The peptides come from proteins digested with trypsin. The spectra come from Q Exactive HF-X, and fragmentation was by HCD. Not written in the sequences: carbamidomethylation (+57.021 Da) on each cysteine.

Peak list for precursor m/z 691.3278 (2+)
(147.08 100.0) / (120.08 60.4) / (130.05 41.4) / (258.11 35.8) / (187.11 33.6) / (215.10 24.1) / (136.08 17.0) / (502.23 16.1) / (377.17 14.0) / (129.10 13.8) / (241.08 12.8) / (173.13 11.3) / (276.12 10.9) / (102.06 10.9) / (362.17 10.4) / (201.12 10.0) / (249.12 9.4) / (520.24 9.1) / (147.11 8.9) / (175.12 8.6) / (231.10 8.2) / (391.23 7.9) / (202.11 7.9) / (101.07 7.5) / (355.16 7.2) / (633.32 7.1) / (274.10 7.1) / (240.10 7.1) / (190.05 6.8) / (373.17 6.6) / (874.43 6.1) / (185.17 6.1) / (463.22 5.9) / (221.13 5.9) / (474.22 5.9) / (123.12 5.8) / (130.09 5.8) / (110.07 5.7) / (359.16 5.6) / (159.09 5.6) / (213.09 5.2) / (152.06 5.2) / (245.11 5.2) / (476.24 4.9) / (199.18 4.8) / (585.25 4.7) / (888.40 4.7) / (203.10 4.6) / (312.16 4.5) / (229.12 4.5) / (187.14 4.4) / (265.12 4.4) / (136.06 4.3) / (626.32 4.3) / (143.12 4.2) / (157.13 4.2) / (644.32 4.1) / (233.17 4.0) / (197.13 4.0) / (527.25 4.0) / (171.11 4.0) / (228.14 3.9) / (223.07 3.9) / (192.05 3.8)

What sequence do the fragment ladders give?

Precursor at m/z 691.3278 and 2+, hence neutral mass 1380.641 Da.

Beginning at water plus a proton (19.018), read the y ions from the C-terminus:
y1 147.08: +128.06 = Q
y2 276.12: +129.04 = E
y3 377.17: +101.05 = T
y4 476.24: +99.07 = V
MH+ - last y ion: 905.41 = a gap of unknown composition

Starting from a proton (1.007), the b series reads from the N-terminus:
b2 215.10: +214.09 = a mass that would fit D + V
b3 362.17: +147.07 = F
b4 463.22: +101.05 = T
b5 520.24: +57.02 = G
b6 633.32: +113.08 = L/I

Joining the ladders at b 633.32 and y 476.24: 273.10 = a mass that would fit C(+57.02) + L/I, or S + W

Combined: [gap 214.09]FTGL[gap 273.10]VTEQ. These steps give only the mass of each gap. Leu and Ile weigh the same, so both are written L.

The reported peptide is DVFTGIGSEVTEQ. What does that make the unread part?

DV accounts for the 214.09 gap (calc. 214.095).
GSE accounts for the 273.10 gap (calc. 273.096).
Total: 1380.641 Da calculated, 1380.641 Da from the precursor.

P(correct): 0.99
Peaks accounted for: y1 +Q = 147.08; y2 +E = 276.12; y3 +T = 377.17; y4 +V = 476.24; b2 +DV = 215.10; b3 +F = 362.17; b4 +T = 463.22; b5 +G = 520.24; b6 +I = 633.32; y1-NH3 = 130.05; y2-H2O = 258.11; y3-H2O = 359.16; b5-H2O = 502.23; a2 = 187.11; int. GI-CO = 143.12; int. GI = 171.11; int. VT-CO = 173.13; int. VT = 201.12; int. FT-CO = 221.13; int. GIG = 228.14; int. FT = 249.12; int. GSE = 274.10; int. GSEV = 373.17; imm(Q) = 101.07; imm(E) = 102.06; imm(F) = 120.08